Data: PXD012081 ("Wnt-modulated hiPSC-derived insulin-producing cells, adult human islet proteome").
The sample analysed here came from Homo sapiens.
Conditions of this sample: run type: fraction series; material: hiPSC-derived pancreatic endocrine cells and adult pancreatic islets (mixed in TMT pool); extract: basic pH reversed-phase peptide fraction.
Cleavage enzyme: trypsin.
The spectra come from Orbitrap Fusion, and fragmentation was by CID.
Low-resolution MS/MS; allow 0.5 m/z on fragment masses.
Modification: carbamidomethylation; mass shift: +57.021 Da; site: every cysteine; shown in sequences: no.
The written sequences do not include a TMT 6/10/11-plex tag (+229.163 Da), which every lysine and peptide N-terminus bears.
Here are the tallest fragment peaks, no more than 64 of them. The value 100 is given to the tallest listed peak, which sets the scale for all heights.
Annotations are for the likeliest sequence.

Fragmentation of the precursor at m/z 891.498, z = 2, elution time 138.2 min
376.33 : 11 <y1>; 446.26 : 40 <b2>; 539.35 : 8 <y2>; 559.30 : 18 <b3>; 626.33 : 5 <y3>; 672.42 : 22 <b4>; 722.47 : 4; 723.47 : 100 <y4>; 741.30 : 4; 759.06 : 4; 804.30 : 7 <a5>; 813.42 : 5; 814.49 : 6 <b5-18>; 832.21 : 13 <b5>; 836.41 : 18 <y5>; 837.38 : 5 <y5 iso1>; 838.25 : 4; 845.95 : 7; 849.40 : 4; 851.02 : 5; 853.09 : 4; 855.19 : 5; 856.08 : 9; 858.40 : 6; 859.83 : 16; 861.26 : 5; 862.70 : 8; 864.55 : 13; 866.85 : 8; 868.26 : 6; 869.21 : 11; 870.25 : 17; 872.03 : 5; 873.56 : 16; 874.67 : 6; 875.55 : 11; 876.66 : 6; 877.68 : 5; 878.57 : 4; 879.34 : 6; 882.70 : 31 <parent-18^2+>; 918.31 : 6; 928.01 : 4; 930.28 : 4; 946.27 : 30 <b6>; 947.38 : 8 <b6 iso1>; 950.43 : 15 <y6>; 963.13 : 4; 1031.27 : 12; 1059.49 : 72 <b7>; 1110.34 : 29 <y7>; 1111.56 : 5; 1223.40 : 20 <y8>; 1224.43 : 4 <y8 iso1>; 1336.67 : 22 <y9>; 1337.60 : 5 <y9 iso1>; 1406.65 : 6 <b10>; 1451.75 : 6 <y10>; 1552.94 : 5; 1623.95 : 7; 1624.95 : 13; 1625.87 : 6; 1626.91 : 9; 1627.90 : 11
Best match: TDILCNLPSYK - 99%
Modifications: only the fixed ones | Chemical formula: C74[13C]8H134N16[15N]2O23S | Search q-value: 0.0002 | Protein match: F-box/SPRY domain-containing protein 1 (FBXO45, P0C2W1) | Location: 94-104 | Observed mass: 1780.981 Da